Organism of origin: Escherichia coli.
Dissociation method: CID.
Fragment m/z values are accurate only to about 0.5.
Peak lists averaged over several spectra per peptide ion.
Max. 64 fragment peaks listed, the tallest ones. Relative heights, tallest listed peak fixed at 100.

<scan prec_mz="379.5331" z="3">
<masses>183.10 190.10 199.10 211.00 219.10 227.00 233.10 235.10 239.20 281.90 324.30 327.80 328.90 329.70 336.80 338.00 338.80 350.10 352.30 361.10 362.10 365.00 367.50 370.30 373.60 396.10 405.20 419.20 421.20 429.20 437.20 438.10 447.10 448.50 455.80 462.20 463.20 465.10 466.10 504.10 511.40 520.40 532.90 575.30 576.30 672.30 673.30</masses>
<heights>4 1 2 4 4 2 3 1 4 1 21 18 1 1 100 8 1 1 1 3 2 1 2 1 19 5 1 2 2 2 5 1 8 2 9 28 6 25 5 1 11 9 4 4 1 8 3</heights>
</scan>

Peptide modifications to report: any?
No reportable modification.

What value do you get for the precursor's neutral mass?
1135.577 Da, the result of (m/z minus 1.00728) times 3.

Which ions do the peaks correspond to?
361.10 = y2 +WR, 462.20 = y3 +T, 575.30 = y4 +L, 672.30 = y5 +P, 336.80 = y5++, 455.80 = y7++ +TH, 520.40 = y8++ +E, 465.10 = b4, 233.10 = b4++, 327.80 = y5-H2O++, 511.40 = y8-H2O++, 199.10 = a2, 373.60 = parent-H2O+++, 463.20 = y3 iso1, 466.10 = b4 iso1, 576.30 = y4 iso1, 673.30 = y5 iso1

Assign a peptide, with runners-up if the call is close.
PETHPLTWR [high]

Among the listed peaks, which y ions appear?
y2, y3, y4, y5, y7 and y8.

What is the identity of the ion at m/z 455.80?
m/z 455.80 is assigned as y7++, that is, the last 7 residues (THPLTWR), charge 2+.

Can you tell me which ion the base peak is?
That peak, m/z 336.80, is y5++: the last 5 residues (PLTWR), charge 2+.